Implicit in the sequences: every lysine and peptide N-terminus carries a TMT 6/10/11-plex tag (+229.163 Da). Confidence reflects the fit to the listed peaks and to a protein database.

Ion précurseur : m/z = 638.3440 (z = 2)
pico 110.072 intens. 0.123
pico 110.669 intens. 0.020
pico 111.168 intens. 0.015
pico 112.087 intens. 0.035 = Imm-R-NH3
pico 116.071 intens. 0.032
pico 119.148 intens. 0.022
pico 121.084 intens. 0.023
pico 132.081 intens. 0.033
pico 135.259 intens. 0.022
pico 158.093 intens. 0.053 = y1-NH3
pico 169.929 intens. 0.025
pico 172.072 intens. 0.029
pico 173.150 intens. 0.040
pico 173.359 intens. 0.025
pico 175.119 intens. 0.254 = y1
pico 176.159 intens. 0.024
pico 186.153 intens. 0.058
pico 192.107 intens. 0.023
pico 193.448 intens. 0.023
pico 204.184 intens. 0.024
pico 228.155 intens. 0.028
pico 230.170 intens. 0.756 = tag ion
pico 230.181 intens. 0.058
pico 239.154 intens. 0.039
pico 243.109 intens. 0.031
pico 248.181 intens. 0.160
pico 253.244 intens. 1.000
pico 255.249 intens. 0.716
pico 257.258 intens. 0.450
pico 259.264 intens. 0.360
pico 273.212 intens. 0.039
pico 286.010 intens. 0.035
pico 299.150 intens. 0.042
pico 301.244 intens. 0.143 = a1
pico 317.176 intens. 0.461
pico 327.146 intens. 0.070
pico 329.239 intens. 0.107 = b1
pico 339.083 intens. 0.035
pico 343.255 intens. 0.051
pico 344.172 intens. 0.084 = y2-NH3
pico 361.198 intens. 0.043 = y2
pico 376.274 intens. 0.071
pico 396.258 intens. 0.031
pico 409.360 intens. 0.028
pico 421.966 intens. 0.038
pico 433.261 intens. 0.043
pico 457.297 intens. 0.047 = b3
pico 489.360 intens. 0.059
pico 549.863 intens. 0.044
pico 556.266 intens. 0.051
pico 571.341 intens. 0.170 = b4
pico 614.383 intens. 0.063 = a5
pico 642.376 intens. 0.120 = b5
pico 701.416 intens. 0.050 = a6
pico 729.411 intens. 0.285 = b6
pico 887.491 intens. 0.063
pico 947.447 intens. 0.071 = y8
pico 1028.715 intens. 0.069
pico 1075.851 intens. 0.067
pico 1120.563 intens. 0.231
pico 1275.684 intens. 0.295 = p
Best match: VAGNASWWR
Match confidence: near certain
Modified residues: only the fixed ones
Calculated monoisotopic mass: 1274.6723 Da
Error: +0.9 ppm
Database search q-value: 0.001
Measured neutral mass: 1274.673 Da
Order not fixed by the main ion series: A2-G3

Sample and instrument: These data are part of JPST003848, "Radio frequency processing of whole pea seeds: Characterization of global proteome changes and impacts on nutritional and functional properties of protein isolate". Sample source (organism): Lathyrus oleraceus subsp. oleraceus. The sample: material: seed protein isolate. The digest was prepared with trypsin. Acquisition instrument: Q Exactive.